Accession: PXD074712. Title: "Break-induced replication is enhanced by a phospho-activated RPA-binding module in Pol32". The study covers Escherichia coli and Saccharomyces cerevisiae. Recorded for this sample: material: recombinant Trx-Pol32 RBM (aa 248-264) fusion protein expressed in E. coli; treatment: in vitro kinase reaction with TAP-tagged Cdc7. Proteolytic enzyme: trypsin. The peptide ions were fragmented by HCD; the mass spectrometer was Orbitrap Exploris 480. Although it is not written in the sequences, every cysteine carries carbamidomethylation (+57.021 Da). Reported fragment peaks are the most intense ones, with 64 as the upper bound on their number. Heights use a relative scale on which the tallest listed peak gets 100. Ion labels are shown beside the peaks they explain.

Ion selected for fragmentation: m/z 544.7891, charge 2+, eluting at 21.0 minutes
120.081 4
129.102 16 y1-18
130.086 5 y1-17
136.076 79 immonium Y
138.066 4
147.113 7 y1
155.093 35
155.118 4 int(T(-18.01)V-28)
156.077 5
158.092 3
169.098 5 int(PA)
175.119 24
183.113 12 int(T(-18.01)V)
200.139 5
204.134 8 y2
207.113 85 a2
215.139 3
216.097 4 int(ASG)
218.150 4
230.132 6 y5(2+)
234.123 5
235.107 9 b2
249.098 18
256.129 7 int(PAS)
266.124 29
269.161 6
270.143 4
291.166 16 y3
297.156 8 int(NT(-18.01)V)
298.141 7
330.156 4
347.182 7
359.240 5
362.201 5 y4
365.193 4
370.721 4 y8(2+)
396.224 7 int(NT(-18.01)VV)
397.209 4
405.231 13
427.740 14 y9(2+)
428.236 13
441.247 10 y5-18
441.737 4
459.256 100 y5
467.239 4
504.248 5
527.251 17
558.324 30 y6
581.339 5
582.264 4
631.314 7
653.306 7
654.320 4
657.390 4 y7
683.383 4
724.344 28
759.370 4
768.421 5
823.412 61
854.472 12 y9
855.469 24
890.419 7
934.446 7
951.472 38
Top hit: AYNT(-18.01)VVPASGK 90%
Mods: dehydration on T4
Explained intensity: 51%
Bonds covered: 9 of 10
Species: Escherichia coli
Residues the ladder does not order: A1-Y2